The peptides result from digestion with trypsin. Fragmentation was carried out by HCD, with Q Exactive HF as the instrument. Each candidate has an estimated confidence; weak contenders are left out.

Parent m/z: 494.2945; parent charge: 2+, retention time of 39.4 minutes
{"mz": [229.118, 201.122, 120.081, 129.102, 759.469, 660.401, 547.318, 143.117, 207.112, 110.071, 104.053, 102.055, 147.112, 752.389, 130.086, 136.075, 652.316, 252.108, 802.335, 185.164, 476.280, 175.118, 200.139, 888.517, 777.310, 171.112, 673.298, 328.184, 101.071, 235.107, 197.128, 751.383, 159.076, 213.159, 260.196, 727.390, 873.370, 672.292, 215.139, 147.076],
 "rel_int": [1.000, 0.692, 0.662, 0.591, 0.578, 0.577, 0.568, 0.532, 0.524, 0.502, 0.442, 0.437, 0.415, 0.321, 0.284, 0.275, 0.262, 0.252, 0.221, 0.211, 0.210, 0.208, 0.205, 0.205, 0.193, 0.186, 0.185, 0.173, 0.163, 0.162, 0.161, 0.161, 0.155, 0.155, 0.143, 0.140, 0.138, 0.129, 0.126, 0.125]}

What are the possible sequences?
#1 VEVLALTSR	99%

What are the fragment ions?
175.118 y1, 476.280 y4, 547.318 y5, 660.401 y6, 759.469 y7, 888.517 y8, 229.118 b2, 328.184 b3, 201.122 a2, 102.055 imm(E)

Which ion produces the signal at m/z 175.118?
m/z 175.118, ion y1, the last residue (R), charge 1+.